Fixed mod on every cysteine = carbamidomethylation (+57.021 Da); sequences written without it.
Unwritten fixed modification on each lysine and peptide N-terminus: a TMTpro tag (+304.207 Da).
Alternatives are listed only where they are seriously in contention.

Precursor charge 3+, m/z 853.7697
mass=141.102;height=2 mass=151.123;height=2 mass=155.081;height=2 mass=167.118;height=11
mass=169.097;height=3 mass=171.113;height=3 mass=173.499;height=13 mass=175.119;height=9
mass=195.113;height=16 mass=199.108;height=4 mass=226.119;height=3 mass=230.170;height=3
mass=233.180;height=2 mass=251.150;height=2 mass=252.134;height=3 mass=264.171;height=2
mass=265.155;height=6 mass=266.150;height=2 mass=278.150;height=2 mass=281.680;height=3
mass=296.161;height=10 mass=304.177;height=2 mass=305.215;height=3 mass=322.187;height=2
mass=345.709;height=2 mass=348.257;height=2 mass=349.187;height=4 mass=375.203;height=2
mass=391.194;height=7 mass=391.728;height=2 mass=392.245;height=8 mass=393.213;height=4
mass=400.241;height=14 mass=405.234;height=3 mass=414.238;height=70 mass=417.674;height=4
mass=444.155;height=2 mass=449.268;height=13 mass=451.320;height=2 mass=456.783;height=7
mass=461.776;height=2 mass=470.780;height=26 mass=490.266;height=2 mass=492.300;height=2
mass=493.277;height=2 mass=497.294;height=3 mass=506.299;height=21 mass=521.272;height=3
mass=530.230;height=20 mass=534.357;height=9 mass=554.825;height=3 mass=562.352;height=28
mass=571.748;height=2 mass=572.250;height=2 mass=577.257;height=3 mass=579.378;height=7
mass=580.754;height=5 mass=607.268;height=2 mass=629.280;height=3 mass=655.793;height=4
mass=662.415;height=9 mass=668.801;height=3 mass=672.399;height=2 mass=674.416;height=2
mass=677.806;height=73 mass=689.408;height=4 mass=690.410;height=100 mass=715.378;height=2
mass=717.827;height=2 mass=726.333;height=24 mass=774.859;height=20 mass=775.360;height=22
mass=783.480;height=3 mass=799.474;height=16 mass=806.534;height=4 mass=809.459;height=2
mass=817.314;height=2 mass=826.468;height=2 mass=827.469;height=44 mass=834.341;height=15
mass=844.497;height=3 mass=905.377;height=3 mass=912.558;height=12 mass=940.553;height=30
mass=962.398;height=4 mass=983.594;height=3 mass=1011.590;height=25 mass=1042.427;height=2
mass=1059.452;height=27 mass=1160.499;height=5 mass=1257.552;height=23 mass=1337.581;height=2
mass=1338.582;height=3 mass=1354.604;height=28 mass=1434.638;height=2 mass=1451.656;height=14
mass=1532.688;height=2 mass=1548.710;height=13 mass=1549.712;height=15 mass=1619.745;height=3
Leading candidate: SGLQHLAPPPPTPGAPCGESER
ID confidence: 99%
Mods: only the fixed ones
Elemental formula: C104[13C]7H176N30[15N]2O35S
Mass error: +0.0 ppm
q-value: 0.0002
From protein: Diacylglycerol kinase zeta (Dgkz, O08560)
Protein positions: 60-81
Species: Rattus norvegicus
Neutral mass: 2558.287 Da
Residues whose order the peaks leave open: P16-C17, G18-E19, S20-E21
Assigned peaks:
690.410: b4
677.806: y13 2+
414.238: b5 2+
827.469: b5
940.553: b6
562.352: b3
1354.604: y13
1059.452: y10
470.780: b6 2+
1011.590: b7
726.333: y14 2+
1257.552: y12
775.360: y15 2+ M+1
506.299: b7 2+
774.859: y15 2+
530.230: y10 2+
799.474: a5
195.113: PP internal
1549.712: y15 M+1
834.341: y7
1451.656: y14
1548.710: y15
449.268: b2
912.558: a6
167.118: PP-CO internal
296.161: PPT internal
534.357: a3
662.415: a4
175.119: y1
392.245: b1
391.194: y3
1160.499: y11
580.754: y11 2+
199.108: PT internal
962.398: y9
393.213: PPPT internal
417.674: y7 2+
629.280: y12 2+
226.119: PGA internal
171.113: GL internal
497.294: b7-H2O 2+
668.801: y13-H2O 2+
521.272: PPTPGA internal
405.234: b5-H2O 2+
1619.745: y16
905.377: y8
577.257: y5
554.825: b8 2+
983.594: a7
169.097: AP internal
305.215: whole tag
817.314: y7-NH3
490.266: PPPPT internal
251.150: HL internal
572.250: y11-H2O 2+ M+1
155.081: PG internal
444.155: PCGE internal
278.150: PPT-H2O internal
141.102: AP-CO internal
571.748: y11-H2O 2+
809.459: b5-H2O
1042.427: y10-NH3
672.399: b4-H2O
1434.638: y14-NH3
322.187: HLA internal
461.776: b6-H2O 2+
1337.581: y13-NH3
266.150: APP internal

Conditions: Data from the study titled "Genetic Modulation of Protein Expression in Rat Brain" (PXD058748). Sample species: Rattus norvegicus. For digestion, trypsin was used. Mass spectrometer: Orbitrap Fusion. Fragmentation method: HCD.